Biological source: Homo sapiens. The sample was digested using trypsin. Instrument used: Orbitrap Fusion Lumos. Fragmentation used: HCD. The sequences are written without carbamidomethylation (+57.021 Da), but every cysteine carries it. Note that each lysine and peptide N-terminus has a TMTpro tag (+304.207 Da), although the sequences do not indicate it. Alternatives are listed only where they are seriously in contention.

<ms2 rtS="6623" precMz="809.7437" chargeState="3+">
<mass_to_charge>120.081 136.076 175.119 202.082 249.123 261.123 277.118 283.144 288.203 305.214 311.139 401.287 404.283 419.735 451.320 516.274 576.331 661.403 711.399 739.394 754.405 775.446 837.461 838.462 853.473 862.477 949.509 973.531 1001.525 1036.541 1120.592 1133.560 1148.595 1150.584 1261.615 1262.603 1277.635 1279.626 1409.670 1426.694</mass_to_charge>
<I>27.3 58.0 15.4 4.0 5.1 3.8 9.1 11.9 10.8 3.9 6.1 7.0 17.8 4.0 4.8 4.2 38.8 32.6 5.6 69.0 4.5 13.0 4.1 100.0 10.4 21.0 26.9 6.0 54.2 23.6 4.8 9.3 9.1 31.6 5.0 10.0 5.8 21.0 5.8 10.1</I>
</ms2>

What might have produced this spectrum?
{"VGDYVYFENSSSNPYLIR": 0.99}

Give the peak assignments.
838.462 → b5
739.394 → b4
136.076 → Imm-Y
1001.525 → b6
576.331 → b3
661.403 → y5
1150.584 → y10
120.081 → Imm-F
949.509 → y8
1036.541 → y9
862.477 → y7
1279.626 → y11
404.283 → b1
175.119 → y1
775.446 → y6
283.144 → int. YF-CO
288.203 → y2
1426.694 → y12
1262.603 → y11-NH3
1133.560 → y10-NH3
277.118 → int. FE
1148.595 → b7
401.287 → y3
311.139 → int. YF
973.531 → a6
1277.635 → b8
1409.670 → y12-NH3
711.399 → a4
249.123 → int. FE-CO
1261.615 → y11-H2O
1120.592 → a7
202.082 → int. NS
305.214 → tag ion
261.123 → int. PY

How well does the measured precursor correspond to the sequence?
Compared with the calculated m/z (809.7432), the error amounts to +0.6 ppm.